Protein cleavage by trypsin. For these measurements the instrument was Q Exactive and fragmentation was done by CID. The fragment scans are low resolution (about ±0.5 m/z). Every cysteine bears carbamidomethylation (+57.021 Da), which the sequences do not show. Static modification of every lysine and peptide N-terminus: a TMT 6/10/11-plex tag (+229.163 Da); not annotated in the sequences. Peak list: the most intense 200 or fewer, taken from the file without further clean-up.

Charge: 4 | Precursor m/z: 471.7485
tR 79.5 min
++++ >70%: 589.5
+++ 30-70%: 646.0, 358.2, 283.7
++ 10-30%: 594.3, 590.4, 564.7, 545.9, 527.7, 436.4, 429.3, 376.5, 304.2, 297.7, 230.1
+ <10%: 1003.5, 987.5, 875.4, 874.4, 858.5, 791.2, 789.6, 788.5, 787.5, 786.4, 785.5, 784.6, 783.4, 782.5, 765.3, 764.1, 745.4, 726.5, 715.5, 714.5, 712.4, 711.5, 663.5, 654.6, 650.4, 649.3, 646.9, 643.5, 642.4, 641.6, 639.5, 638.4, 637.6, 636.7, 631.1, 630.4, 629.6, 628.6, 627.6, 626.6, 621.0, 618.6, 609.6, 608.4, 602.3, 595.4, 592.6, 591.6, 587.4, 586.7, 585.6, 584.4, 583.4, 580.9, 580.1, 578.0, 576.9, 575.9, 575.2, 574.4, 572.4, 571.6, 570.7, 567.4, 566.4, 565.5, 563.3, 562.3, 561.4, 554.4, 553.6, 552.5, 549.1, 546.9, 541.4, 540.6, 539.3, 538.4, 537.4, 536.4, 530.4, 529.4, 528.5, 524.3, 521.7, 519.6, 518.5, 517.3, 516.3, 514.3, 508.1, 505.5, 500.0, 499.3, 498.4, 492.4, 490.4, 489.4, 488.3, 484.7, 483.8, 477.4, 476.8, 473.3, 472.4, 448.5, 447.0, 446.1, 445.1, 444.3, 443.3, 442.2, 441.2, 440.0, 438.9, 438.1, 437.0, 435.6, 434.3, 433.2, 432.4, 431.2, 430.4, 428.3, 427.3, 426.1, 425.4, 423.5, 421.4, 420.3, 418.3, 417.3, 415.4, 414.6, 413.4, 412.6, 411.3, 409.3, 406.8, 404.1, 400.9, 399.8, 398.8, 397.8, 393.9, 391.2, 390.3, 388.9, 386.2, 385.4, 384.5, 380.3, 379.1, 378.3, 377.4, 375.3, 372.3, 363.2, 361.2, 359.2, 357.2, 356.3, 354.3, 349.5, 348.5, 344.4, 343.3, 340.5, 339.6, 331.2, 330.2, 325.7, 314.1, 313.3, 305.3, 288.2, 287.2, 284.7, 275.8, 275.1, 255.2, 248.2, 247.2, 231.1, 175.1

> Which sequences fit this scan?
QVHISGIRDSEEER (very high)

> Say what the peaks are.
{"175.1": "y1", "297.7": "b3++", "304.2": "y2", "358.2": "b1", "359.2": "b1 M+1", "429.3": "a2", "433.2": "y3", "527.7": "b12+++", "545.9": "y9++", "562.3": "y4", "589.5": "y10++", "594.3": "b3", "595.4": "b3 M+1", "646.0": "y11++", "649.3": "y5", "650.4": "y5 M+1"}